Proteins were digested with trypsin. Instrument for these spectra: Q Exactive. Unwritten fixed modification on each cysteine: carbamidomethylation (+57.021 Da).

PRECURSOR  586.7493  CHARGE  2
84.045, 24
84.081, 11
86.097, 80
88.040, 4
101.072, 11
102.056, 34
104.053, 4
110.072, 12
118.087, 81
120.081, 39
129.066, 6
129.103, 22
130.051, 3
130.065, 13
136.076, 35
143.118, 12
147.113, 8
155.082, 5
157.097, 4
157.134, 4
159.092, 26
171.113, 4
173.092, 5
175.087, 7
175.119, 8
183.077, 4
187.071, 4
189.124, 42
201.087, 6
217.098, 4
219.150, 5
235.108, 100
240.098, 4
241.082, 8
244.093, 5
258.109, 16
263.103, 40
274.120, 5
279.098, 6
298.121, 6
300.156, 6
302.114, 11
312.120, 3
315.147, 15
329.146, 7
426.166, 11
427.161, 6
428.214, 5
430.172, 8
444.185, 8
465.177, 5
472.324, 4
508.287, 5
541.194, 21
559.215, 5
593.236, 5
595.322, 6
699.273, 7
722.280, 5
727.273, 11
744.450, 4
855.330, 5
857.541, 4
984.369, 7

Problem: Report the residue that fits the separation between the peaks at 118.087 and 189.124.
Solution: The spacing of 71.037 matches alanine (A), whose residue mass is 71.037.

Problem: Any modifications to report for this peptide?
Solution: No modification to report.

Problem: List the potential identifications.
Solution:
1) DFYDWQEAV	0.99

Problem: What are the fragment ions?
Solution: 84.045 immonium E-H2O, 88.040 a1, 101.072 immonium Q, 102.056 immonium E, 118.087 y1, 120.081 immonium F, 136.076 immonium Y, 159.092 immonium W, 171.113 y2-H2O, 173.092 int(EA-CO), 183.077 int(EA-H2O), 189.124 y2, 201.087 int(EA), 235.108 a2, 240.098 int(QE-H2O), 258.109 int(QE), 263.103 b2, 274.120 int(DW-CO), 279.098 int(YD), 300.156 y3-H2O, 302.114 int(DW), 315.147 int(WQ), 329.146 int(QEA), 426.166 b3, 428.214 y4-H2O, 430.172 int(DWQ), 444.185 int(WQE), 465.177 int(YDW), 541.194 b4, 559.215 int(DWQE), 593.236 int(YDWQ), 699.273 a5, 727.273 b5, 855.330 b6, 984.369 b7